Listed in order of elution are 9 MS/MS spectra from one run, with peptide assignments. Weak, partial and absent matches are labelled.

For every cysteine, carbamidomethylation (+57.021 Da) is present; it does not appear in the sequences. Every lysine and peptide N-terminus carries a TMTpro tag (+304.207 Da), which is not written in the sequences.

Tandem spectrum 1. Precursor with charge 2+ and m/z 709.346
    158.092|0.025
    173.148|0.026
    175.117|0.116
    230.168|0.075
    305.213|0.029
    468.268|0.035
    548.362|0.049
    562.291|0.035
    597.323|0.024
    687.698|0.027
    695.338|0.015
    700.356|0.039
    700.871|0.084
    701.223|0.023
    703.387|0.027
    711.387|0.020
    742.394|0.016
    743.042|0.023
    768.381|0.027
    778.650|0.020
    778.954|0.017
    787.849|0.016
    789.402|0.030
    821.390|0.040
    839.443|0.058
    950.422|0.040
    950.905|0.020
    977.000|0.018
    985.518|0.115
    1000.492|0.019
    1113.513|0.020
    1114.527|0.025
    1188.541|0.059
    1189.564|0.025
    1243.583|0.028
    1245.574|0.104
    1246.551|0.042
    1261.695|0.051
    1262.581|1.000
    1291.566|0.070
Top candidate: YENGAFQER (likely)
Fragment matches:
- y1-NH3, 158.092
- y1, 175.117
- cleaved tag, 305.213
- b1, 468.268
- b2, 597.323
- p-H2O^2, 700.356
- b4, 768.381
- y7, 821.390
- y8, 950.422
- b7, 1114.527
- b8, 1243.583

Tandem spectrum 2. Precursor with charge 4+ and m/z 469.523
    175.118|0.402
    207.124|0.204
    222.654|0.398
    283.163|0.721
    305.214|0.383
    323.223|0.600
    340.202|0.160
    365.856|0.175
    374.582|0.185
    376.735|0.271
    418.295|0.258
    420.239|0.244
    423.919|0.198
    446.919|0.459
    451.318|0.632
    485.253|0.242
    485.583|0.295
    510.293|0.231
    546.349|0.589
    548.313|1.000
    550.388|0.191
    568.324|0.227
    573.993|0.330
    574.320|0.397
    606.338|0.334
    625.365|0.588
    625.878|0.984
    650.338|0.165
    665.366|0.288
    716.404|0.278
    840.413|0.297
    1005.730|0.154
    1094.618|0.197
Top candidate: LQPHPQLSPEIRR (likely)
Fragment matches:
- y1, 175.118
- y3^2, 222.654
- cleaved tag, 305.214
- b1, 418.295
- b2, 546.349
- y9^2, 548.313
- y11^2, 665.366
- b10^2, 716.404

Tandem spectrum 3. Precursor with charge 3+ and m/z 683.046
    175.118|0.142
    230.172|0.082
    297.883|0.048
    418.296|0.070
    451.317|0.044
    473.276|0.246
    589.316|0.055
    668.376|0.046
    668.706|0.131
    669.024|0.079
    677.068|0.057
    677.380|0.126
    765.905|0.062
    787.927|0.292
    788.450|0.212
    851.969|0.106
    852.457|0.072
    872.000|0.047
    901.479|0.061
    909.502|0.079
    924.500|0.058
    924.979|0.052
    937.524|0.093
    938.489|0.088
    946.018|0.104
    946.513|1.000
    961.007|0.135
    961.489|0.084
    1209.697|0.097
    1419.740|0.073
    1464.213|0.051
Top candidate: LVGLTGTREEVDQVAR (likely)
Fragment matches:
- y1, 175.118
- b1, 418.296
- y4, 473.276
- p-NH3^3, 677.380
- y14^2, 765.905
- b12^2, 787.927
- b13^2, 851.969

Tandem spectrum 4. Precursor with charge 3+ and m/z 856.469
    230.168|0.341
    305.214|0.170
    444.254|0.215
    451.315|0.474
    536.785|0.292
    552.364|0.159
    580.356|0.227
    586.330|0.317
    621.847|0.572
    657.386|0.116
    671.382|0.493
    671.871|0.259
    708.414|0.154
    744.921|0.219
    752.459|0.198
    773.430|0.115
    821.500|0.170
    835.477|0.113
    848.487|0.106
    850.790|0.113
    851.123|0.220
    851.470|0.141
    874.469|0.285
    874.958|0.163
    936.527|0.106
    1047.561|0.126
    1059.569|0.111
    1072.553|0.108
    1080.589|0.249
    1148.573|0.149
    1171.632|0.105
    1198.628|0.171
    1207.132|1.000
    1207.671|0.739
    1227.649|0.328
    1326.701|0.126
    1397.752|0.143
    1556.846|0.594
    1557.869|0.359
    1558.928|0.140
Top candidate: no confident match

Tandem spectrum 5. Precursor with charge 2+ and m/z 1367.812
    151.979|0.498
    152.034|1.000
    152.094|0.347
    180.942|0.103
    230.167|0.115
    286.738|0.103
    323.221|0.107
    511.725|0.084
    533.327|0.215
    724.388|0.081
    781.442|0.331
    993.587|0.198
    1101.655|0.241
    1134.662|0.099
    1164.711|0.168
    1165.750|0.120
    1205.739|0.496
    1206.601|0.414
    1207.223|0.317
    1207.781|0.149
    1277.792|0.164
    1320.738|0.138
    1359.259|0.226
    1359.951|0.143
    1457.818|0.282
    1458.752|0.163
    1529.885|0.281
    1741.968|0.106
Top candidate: unassigned

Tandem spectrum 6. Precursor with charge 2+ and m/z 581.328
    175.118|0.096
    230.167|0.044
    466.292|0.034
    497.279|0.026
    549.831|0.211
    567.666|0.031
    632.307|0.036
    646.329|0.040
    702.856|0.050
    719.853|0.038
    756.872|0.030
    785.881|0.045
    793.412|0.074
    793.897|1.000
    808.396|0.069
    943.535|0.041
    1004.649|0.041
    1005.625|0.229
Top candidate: unknown

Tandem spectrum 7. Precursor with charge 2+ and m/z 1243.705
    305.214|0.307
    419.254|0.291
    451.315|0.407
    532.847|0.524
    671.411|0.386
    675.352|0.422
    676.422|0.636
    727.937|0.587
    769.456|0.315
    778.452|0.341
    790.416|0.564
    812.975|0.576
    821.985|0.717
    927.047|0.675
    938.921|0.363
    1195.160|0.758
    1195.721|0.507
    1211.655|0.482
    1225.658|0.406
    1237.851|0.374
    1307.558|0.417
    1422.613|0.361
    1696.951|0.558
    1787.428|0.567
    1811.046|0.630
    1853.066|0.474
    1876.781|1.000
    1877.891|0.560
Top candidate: unidentified

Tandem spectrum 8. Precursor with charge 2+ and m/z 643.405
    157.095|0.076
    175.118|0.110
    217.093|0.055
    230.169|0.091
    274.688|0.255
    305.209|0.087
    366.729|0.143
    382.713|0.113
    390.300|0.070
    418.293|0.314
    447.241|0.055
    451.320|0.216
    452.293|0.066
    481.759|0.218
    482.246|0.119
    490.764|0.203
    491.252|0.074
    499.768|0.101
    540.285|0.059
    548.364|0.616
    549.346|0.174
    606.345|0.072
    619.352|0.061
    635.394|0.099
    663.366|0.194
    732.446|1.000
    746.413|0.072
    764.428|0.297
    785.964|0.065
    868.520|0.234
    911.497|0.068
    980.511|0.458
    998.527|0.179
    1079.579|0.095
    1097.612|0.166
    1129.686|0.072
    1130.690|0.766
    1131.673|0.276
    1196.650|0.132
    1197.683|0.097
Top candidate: unassigned

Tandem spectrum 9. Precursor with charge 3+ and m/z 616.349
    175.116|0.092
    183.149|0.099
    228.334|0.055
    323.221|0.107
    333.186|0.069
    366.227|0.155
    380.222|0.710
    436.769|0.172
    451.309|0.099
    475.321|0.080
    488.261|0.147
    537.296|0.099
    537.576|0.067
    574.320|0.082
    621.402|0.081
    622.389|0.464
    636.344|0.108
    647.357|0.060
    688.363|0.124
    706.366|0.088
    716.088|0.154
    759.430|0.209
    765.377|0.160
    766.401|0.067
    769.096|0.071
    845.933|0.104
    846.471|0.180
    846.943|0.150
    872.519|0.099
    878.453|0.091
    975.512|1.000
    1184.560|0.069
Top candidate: LGFHLPLEVAYQR (probable)
Elemental formula: C81[13C]7H136N20[15N]2O21
Stretches of unproven order: L1-G2, V9-Q12
Fragment matches:
- y1, 175.116
- b4^2, 380.222
- b5^2, 436.769
- b2, 475.321
- y8^2, 488.261
- b3, 622.389
- y5, 636.344
- y12-H2O^2, 706.366
- b4, 759.430
- y6, 765.377
- b5, 872.519
- y7, 878.453
- y8, 975.512

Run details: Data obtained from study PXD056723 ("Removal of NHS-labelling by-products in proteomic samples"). Species in the dataset: Homo sapiens and Bos taurus. The study develops a post-labelling treatment to reverse over-labelling of serine, threonine and tyrosine residues by NHS-ester isobaric (TMT) reagents, aiming to improve identification and quantitation. A BSA/casein digest was treated with methanol, ammonium hydroxide, hydroxylamine or methylamine, and TMTpro-labelled Expi293 human cell peptides were quenched with Tris, hydroxylamine or methylamine, then pooled and phospho-enriched to test compatibility with phosphopeptides. Tryptic digests labelled with TMTpro, quenched/treated with Tris, hydroxylamine or methylamine (or methanol, ammonium hydroxide for protein mix, 3 h); channels pooled and phosphopeptides enriched with magnetic Zr IMAC beads; LC-MS/MS on Orbitrap Ascend. Sample details: strain: Expi293; material: cell line tryptic peptides; treatment: Tris quench. Protease for the digest: trypsin. Mass spectrometer Orbitrap Ascend, fragmentation HCD.